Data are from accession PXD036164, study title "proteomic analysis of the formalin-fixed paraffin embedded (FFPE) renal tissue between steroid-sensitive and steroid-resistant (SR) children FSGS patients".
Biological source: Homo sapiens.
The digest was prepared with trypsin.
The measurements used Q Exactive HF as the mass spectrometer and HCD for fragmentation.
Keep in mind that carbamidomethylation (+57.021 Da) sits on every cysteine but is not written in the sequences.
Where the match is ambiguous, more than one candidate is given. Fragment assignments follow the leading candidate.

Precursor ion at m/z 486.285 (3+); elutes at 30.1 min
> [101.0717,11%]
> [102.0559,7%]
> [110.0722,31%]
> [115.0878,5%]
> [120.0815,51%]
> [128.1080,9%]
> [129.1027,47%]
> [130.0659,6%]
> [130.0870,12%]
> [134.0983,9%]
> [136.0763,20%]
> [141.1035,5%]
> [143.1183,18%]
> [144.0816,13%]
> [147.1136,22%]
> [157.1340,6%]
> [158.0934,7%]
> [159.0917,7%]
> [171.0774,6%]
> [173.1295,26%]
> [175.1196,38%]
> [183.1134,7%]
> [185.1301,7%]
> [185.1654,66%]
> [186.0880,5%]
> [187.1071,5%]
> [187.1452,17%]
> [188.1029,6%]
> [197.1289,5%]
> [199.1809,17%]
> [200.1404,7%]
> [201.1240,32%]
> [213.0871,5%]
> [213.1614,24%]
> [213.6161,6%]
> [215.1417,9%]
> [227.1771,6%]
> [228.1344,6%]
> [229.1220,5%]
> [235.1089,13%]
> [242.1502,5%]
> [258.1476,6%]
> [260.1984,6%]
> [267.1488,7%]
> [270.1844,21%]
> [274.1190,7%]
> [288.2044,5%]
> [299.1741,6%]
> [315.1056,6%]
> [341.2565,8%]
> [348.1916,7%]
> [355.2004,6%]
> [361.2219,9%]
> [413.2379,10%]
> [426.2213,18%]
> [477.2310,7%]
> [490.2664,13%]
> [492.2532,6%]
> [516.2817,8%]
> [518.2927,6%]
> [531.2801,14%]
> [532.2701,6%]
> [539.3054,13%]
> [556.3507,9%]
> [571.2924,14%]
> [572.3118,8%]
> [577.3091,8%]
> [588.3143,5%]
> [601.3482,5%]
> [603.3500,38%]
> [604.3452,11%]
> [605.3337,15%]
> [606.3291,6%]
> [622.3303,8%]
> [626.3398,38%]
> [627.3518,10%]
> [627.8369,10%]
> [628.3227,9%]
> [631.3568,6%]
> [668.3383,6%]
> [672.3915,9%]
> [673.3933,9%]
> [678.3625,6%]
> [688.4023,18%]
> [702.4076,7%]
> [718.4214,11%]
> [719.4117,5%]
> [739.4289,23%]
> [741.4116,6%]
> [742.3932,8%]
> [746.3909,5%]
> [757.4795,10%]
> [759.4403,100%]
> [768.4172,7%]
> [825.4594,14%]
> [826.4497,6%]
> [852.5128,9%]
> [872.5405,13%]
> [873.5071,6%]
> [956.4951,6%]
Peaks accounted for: 175.1196 y1; 426.2213 y3; 213.6161 y3(2+); 539.3054 y4; 626.3398 y5; 739.4289 y6; 852.5128 y7; 258.1476 b2; 492.2532 b4; 605.3337 b5; 718.4214 b6; 158.0934 y1-17; 588.3143 b5-17; 102.0559 immonium E; 110.0722 immonium H; 120.0815 immonium F
Sequences that fit:
1) KESFLLLSLHNR	99%
Modifications: none; Elemental formula: C66H109N19O18; Calculated monoisotopic mass: 1455.8198 Da; Bond coverage: 8 of 11
Another precursor seems to contribute: VLGVLEVSR [z=2] - 213.1614 b2; 270.1844 b3; 361.2219 y3; 490.2664 y4; 603.3500 y5; 759.4403 y7